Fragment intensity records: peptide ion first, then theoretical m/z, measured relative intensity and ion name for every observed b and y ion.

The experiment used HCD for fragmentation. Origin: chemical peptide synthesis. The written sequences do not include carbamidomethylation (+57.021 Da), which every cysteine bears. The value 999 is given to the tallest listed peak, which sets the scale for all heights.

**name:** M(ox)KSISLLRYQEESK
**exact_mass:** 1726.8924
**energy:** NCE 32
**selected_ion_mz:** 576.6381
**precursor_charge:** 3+
Peak m/z	Height	ion
147.113	100	y_1
234.145	300	y_2
276.138	130	b_2
282.147	20	b_5(2+)
476.254	10	b_4
492.230	30	y_4
526.772	20	y_8(2+)
583.314	40	y_9(2+)
618.842	30	b_10(2+)
626.830	230	y_10(2+)
676.370	10	b_6
683.363	310	b_11(2+)
726.888	999	y_12(2+)
747.885	90	b_12(2+)
783.352	30	y_6
790.936	120	y_13(2+)
939.453	20	y_7
1052.537	20	y_8
1252.653	30	y_10
1365.719	10	b_11
$$$$

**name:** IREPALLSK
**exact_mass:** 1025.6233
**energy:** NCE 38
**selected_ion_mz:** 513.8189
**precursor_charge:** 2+
Peak m/z	Height	ion
147.113	310	y_1
234.145	500	y_2
248.648	20	b_4(2+)
270.192	60	b_2
284.166	30	b_5(2+)
340.708	20	b_6(2+)
347.229	90	y_3
399.235	130	b_3
460.313	10	y_4
496.288	30	b_4
567.325	579	b_5
628.403	30	y_6
680.409	999	b_6
757.445	10	y_7
793.493	250	b_7
880.525	70	b_8
$$$$

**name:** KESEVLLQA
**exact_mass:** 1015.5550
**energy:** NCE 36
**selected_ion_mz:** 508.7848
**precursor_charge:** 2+
Peak m/z	Height	ion
218.114	310	y_2
258.145	170	b_2
331.198	40	y_3
343.690	10	b_6(2+)
345.177	50	b_3
474.219	180	b_4
573.288	719	b_5
672.393	10	y_6
686.372	999	b_6
799.456	200	b_7
$$$$

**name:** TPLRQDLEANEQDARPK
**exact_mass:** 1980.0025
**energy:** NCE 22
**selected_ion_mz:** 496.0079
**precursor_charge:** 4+
Peak m/z	Height	ion
236.156	143	y_4(2+)
356.193	285	b_6(2+)
412.735	285	b_7(2+)
477.256	285	b_8(2+)
514.760	428	y_9(2+)
569.796	143	b_10(2+)
579.281	571	y_10(2+)
586.331	285	y_5
594.975	856	y_15(3+)
627.326	999	y_16(3+)
$$$$

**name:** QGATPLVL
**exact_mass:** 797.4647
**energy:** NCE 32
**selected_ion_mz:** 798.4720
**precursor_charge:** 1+
Peak m/z	Height	ion
186.087	100	b_2
231.170	290	y_2
257.124	260	b_3
344.254	40	y_3
358.172	350	b_4
441.307	999	y_4
455.225	40	b_5
542.355	100	y_5
568.309	150	b_6
667.377	180	b_7
$$$$

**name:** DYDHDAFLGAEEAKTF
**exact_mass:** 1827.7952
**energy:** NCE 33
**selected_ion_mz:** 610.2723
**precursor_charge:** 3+
Peak m/z	Height	ion
166.086	699	y_1
267.134	330	y_2
279.098	30	b_2
362.679	20	y_6(2+)
395.229	440	y_3
398.198	30	y_7(2+)
432.662	40	b_7(2+)
466.266	390	y_4
489.204	30	b_8(2+)
517.714	50	b_9(2+)
531.183	160	b_4
595.309	350	y_5
646.210	430	b_5
717.247	899	b_6
724.351	260	y_6
795.388	80	y_7
852.410	300	y_8
864.316	999	b_7
977.400	140	b_8
1034.421	250	b_9
1105.458	80	b_10
1234.501	20	b_11
$$$$

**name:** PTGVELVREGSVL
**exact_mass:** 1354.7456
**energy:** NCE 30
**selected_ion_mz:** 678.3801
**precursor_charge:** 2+
Peak m/z	Height	ion
132.102	62	y_1
199.108	500	b_2
231.170	156	y_2
256.129	343	b_3
355.198	312	b_4
484.240	156	b_5
519.783	31	b_10(2+)
563.299	343	b_11(2+)
579.330	62	y_11(2+)
597.324	156	b_6
612.833	219	b_12(2+)
660.367	500	y_6
696.393	62	b_7
759.436	375	y_7
852.494	62	b_8
872.520	468	y_8
1001.563	905	y_9
1038.558	62	b_10
1100.631	125	y_10
1125.590	219	b_11
1157.652	999	y_11
1224.658	125	b_12
1258.700	468	y_12
$$$$

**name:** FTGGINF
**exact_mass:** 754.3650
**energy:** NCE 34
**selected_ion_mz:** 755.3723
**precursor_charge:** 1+
Peak m/z	Height	ion
166.086	60	y_1
249.123	410	b_2
280.129	669	y_2
306.145	60	b_3
363.166	999	b_4
476.250	220	b_5
507.256	30	y_5
590.293	100	b_6
608.304	40	y_6
$$$$

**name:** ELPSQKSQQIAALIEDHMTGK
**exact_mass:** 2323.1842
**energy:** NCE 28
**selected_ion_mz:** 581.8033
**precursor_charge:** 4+
Peak m/z	Height	ion
147.113	73	y_1
204.134	36	y_2
243.134	218	b_2
287.144	18	y_5(2+)
305.182	18	y_3
436.222	36	y_4
465.721	127	y_8(2+)
476.250	54	y_13(3+)
522.263	145	y_9(2+)
557.782	127	y_10(2+)
570.306	18	b_10(2+)
573.281	109	y_5
590.645	73	y_16(3+)
593.300	236	y_11(2+)
633.332	73	y_17(3+)
649.842	91	y_12(2+)
662.342	272	y_18(3+)
688.308	145	y_6
694.693	999	y_19(3+)
713.872	36	y_13(2+)
817.351	327	y_7
821.417	73	y_15(2+)
885.464	18	y_16(2+)
930.435	272	y_8
1043.519	91	y_9
1114.556	109	y_10
1185.593	91	y_11
$$$$

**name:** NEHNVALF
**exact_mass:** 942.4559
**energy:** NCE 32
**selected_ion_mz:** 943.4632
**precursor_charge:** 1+
Peak m/z	Height	ion
381.152	619	b_3
495.195	999	b_4
594.263	769	b_5
665.300	719	b_6
700.378	140	y_6
778.384	200	b_7
$$$$

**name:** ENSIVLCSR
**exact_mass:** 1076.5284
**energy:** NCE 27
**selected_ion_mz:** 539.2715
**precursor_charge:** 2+
Peak m/z	Height	ion
175.119	30	y_1
244.093	120	b_2
262.151	60	y_2
317.671	20	y_5(2+)
331.125	110	b_3
374.213	30	y_6(2+)
422.182	270	y_3
444.209	40	b_4
535.266	739	y_4
543.277	20	b_5
634.334	999	y_5
747.418	170	y_6
834.450	280	y_7
948.493	10	y_8
$$$$